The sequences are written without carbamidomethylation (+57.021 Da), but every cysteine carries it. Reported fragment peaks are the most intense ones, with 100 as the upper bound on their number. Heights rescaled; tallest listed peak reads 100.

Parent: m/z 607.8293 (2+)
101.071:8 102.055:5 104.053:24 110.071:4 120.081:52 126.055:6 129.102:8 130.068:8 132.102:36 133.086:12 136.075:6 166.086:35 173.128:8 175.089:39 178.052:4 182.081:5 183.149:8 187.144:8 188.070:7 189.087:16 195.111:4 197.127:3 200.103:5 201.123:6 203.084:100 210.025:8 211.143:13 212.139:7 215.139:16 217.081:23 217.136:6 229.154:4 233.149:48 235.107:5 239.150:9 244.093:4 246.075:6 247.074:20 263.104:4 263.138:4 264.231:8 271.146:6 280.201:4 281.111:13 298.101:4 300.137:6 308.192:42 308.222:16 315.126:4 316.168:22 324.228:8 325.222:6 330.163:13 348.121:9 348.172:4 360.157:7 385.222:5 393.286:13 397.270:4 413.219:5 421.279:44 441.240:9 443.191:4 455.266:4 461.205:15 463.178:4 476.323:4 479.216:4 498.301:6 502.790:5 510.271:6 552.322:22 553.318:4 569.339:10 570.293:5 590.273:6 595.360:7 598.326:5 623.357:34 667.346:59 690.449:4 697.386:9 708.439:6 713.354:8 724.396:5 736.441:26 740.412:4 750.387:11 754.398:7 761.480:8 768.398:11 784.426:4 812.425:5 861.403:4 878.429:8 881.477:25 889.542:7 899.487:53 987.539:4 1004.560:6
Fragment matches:
132.102 → y1
233.149 → y2
348.172 → y3
479.216 → y4
899.487 → y8
203.084 → b2
316.168 → b3
413.219 → b4
510.271 → b5
623.357 → b6
736.441 → b7
215.139 → y2-H2O
330.163 → y3-H2O
461.205 → y4-H2O
784.426 → y7-H2O
881.477 → y8-H2O
175.089 → a2
595.360 → a6
324.228 → int PLI
348.121 → int MDT
360.157 → int IMD
421.279 → int IPPL
455.266 → int PLIM
552.322 → int PPLIM
570.293 → int PLIMD
667.346 → int PPLIMD
104.053 → immonium M
Peptide candidates: {"MAIPPLIMDTL": 0.99}
Modifications: none | Explained intensity: 50% | Bond coverage: 9 of 10 | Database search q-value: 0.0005 | Organism: Homo sapiens | Measured neutral mass: 1213.644 Da | Peptide ends: one end was not made by the enzyme

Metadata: The sample originates from Homo sapiens. Experimental condition: material: prefrontal cortex, sarkosyl-insoluble filament extract; clinical group: FTLD-TDP type C; extract: sarkosyl-insoluble, chymotrypsin digest; fraction: 1. The digesting enzyme was chymotrypsin. Instrument and fragmentation method: Q Exactive Plus, HCD.